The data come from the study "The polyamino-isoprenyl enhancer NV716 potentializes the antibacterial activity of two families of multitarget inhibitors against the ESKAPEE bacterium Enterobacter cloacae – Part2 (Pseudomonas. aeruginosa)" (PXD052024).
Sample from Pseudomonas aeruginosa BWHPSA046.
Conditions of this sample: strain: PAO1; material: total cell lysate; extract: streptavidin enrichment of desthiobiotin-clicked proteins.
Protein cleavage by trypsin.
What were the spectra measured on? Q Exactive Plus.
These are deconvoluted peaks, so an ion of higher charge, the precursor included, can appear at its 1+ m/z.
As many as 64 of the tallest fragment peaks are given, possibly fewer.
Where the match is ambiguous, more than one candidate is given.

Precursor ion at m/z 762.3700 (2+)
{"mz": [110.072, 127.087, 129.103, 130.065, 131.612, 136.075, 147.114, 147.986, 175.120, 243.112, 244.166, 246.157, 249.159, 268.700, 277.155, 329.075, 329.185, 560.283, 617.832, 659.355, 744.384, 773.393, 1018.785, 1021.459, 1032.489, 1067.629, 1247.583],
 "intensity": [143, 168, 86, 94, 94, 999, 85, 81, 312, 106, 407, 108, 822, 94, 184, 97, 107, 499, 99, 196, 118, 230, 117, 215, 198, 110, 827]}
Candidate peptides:
1. YLGGTC(cam)VNVGC(cam)VPK (prob. 99%)
Intensity explained: 72%; Bond coverage: 8 of 13; Source protein: Glutathione reductase (gor, P23189); Species: Pseudomonas aeruginosa; Neutral mass: 1522.725 Da; Stretches of unproven order: Y1-L2, G3-T5, C6-V7, C11-V12
Ion assignments: 136.075 is Y immonium; 1247.583 is y12; 249.159 is a2; 560.283 is y5; 244.166 is y2; 773.393 is y7; 1021.459 is b10; 1032.489 is y9; 659.355 is y6; 277.155 is b2; 129.103 is y1-H2O; 147.114 is y1